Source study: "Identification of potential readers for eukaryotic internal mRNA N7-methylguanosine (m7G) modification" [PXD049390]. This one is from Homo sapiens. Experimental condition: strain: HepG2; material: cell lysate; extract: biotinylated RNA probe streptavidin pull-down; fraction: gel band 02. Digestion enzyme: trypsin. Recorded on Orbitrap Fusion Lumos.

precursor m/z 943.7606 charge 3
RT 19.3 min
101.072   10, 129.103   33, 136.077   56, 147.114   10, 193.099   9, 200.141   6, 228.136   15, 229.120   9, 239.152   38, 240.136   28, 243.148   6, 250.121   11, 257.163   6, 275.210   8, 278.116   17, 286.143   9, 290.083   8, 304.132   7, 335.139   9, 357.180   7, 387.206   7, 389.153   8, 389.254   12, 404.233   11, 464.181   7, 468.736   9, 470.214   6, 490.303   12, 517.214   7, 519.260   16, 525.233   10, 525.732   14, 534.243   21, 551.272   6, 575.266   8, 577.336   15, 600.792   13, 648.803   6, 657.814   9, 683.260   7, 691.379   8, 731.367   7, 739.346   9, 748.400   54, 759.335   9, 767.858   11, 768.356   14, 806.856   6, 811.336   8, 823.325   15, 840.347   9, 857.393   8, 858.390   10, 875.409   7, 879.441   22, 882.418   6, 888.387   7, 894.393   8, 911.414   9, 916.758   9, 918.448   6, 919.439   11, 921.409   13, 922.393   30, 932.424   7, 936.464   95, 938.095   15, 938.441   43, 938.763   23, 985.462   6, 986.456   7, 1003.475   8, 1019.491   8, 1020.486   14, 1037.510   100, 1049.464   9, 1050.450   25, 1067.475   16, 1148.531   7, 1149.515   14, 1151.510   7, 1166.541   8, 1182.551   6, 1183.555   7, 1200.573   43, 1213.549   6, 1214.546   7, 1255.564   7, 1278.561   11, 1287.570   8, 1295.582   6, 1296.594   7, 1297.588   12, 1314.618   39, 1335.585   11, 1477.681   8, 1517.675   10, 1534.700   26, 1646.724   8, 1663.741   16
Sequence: QKFM[+15.9949]C[+57.0215]EVQVEGYNYTGMGNSTNKK
Match confidence: 99%
Other possibilities: none found
Modified residues: oxidation on M4 and carbamidomethylation on C5 | Formula: C119H185N33O41S3 | Theoretical neutral mass: 2828.2568 Da | Precursor mass error: +1.1 ppm | Cleavages seen: 21 of 23 | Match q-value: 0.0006 | Source protein: ATP-dependent RNA helicase A (DHX9, Q08211) | Taxon: Homo sapiens | Precursor neutral mass: 2828.260 Da | Order not shown by the fragments: Q1-K2, C5-E6
Peak labels:
m/z 147.114: y1 +K
m/z 275.210: y2 +K
m/z 389.254: y3 +N
m/z 490.303: y4 +T
m/z 577.336: y5 +S
m/z 691.379: y6 +N
m/z 748.400: y7 +G
m/z 879.441: y8 +M
m/z 936.464: y9 +G
m/z 468.736: y9²⁺
m/z 1037.510: y10 +T
m/z 519.260: y10²⁺
m/z 1200.573: y11 +Y
m/z 600.792: y11²⁺
m/z 1314.618: y12 +N
m/z 657.814: y12²⁺
m/z 1477.681: y13 +Y
m/z 739.346: y13²⁺
m/z 1534.700: y14 +G
m/z 767.858: y14²⁺
m/z 1663.741: y15 +E
m/z 257.163: b2 +QK
m/z 404.233: b3 +F
m/z 551.272: b4 +M[+15.9949]
m/z 840.347: b6 +C[+57.0215]E
m/z 470.214: b7²⁺ +V
m/z 1067.475: b8 +Q
m/z 534.243: b8²⁺
m/z 1166.541: b9 +V
m/z 1295.582: b10 +E
m/z 129.103: y1-H2O
m/z 731.367: y7-NH3
m/z 918.448: y9-H2O
m/z 919.439: y9-NH3
m/z 1020.486: y10-NH3
m/z 1183.555: y11-NH3
m/z 1297.588: y12-NH3
m/z 648.803: y12-H2O²⁺
m/z 1517.675: y14-NH3
m/z 1646.724: y15-NH3
m/z 239.152: b2-H2O
m/z 240.136: b2-NH3
m/z 387.206: b3-NH3
m/z 823.325: b6-NH3
m/z 875.409: b7-CH4SO
m/z 921.409: b7-H2O
m/z 922.393: b7-NH3
m/z 1003.475: b8-CH4SO
m/z 1049.464: b8-H2O
m/z 1050.450: b8-NH3
m/z 525.233: b8-H2O²⁺
m/z 525.732: b8-NH3²⁺
m/z 1148.531: b9-H2O
m/z 1149.515: b9-NH3
m/z 575.266: b9-NH3²⁺
m/z 1278.561: b10-NH3
m/z 1335.585: b11-NH3
m/z 806.856: b13-NH3²⁺
m/z 888.387: b14-NH3²⁺
m/z 101.072: a1
m/z 938.095: p-NH3³⁺
m/z 200.141: VQ-CO internal
m/z 228.136: VQ internal
m/z 229.120: EV internal
m/z 243.148: NK internal
m/z 250.121: YN-CO internal
m/z 278.116: YN internal
m/z 286.143: VEG internal
m/z 290.083: C[+57.0215]E internal
m/z 335.139: GYN internal
m/z 357.180: EVQ internal
m/z 389.153: C[+57.0215]EV internal
m/z 464.181: EGYN internal
m/z 517.214: C[+57.0215]EVQ internal
m/z 136.077: Imm-Y
m/z 768.356: y14²⁺+i
m/z 1296.594: b10+i